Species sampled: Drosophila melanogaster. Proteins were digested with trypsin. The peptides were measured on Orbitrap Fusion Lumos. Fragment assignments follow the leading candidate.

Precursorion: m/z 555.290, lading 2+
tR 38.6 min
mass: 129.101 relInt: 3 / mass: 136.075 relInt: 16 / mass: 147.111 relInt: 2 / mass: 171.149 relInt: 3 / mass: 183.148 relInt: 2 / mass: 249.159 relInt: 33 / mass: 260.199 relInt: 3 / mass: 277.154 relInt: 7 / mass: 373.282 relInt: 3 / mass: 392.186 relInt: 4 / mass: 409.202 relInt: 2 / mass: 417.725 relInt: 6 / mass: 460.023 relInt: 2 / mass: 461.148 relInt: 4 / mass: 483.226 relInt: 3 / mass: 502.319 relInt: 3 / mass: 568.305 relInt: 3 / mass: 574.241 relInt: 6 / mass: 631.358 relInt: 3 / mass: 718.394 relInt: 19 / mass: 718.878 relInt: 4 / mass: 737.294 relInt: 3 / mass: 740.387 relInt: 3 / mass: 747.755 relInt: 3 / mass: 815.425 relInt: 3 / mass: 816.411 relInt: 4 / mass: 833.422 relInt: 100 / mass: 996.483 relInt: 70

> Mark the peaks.
833.422 [y7]; 996.483 [y8]; 249.159 [a2]; 718.394 [y6]; 136.075 [immonium Y]; 277.154 [b2]; 816.411 [y7-17]; 461.148 [int(DSEE)]; 392.186 [b3]; 373.282 [y3]; 815.425 [y7-18]; 260.199 [y2]; 737.294 [b6]; 129.101 [y1-18]; 631.358 [y5]; 502.319 [y4]; 147.111 [y1]

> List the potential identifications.
IYDSEELLK
Confidence in the match: 0.99
Other possibilities: none found

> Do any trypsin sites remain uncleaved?
None.

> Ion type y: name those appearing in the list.
y1, y2, y3, y4, y5, y6, y7 and y8.

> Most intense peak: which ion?
At m/z 833.422 the ion is y7, which denotes the last 7 residues (DSEELLK), charge 1+.